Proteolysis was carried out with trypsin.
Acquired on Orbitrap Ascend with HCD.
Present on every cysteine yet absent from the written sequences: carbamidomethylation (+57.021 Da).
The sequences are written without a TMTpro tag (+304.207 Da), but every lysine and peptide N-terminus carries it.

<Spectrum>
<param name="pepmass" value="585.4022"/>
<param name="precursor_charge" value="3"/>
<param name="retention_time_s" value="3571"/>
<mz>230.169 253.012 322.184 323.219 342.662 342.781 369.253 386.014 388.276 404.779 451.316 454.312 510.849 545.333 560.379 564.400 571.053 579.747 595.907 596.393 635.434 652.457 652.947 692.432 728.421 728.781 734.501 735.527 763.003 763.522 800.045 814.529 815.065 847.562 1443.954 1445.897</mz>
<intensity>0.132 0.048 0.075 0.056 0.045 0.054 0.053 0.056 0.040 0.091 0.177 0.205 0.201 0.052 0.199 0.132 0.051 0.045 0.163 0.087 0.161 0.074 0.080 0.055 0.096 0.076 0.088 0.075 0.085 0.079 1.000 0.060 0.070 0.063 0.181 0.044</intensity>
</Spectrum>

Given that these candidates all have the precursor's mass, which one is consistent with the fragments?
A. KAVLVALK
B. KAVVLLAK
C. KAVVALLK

A
In terms of matched b and y ions, the counts are 9 for A, 5 for B and 6 for C.

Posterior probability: 99%
Fragment ions: b3 2+ 454.312, b4 2+ 510.849, b5 2+ 560.379, y1 451.316, b6 2+ 595.907, y3 635.434, y2 564.400, b2 2+ 404.779, y4 734.501, b7 2+ 652.457, b1 2+ 369.253